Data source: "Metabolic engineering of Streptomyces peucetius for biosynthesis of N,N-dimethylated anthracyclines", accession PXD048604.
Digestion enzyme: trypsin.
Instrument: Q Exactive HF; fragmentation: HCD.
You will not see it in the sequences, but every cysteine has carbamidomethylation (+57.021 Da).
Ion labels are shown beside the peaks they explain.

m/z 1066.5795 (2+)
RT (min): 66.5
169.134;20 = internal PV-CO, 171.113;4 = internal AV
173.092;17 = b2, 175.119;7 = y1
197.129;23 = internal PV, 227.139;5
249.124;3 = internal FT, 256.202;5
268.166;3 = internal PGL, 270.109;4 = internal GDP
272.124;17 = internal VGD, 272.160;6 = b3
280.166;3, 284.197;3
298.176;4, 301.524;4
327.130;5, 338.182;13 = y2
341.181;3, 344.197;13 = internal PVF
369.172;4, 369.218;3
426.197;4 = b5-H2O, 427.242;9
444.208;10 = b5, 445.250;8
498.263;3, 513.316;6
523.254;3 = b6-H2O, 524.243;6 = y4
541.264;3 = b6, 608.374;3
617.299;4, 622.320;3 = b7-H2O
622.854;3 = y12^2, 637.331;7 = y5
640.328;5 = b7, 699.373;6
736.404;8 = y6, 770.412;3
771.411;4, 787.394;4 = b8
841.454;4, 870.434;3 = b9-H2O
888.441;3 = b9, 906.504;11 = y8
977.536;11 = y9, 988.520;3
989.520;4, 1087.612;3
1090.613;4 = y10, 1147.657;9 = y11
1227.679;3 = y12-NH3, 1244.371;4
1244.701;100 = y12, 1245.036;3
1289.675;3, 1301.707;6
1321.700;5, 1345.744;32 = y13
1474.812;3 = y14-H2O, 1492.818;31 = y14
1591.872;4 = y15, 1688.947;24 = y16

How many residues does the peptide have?
21 amino acid residues.

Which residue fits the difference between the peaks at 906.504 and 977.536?
Delta = 71.032; match: alanine (A) (residue mass 71.037).

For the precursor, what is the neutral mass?
Neutral mass: 2131.144 Da; formula: (m/z − 1.00728) × 2.

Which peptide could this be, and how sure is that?
1. TAVGDPVFTPGLAGLVLGEYR (prob. 99%)

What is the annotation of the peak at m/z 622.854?
That's y12^2 at m/z 622.854, in other words the last 12 residues (PGLAGLVLGEYR), charge 2+.